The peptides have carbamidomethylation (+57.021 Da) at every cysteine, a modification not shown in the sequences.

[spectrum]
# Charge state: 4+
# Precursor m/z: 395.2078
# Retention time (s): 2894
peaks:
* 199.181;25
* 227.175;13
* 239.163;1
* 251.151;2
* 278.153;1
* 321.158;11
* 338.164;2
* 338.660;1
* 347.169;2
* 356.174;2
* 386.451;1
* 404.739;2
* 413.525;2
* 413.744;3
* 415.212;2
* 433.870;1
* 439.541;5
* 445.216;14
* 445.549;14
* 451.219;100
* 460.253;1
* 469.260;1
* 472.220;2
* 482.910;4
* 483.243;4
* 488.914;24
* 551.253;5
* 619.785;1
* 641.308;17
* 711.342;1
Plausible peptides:
#1 LILHGTSSQPEHMK (0.99)
PTMs: none
Matched intensity: 78%
Cleavages seen: 8 of 13
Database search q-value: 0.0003
Protein match: Neuroendocrine convertase 1 (Pcsk1, P63239)
Residues: 589-602
Order not shown by the fragments: G5-T6, S7-Q9, P10-E11, M13-K14
Labelled peaks: 451.22 y12(3+), 199.18 a2, 488.91 y13(3+), 641.31 y5, 227.18 b2, 321.16 y5(2+), 551.25 y10(2+), 413.53 y11(3+), 472.22 y8(2+), 415.21 y3, 251.15 int. LH, 619.79 y11(2+), 469.26 b9(2+), 460.25 b9-18(2+), 278.15 y2, 239.16 b4(2+)

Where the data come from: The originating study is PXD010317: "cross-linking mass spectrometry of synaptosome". The analysed material came from Mus musculus. Recorded for this sample: run type: fraction series; strain: C57BL/6; material: hippocampus; extract: synaptosome fraction; treatment: DSSO cross-linking; fraction: SCX fraction 19. Digestion enzyme: trypsin. The instrument in this experiment was LTQ Orbitrap Elite; ions were fragmented by CID.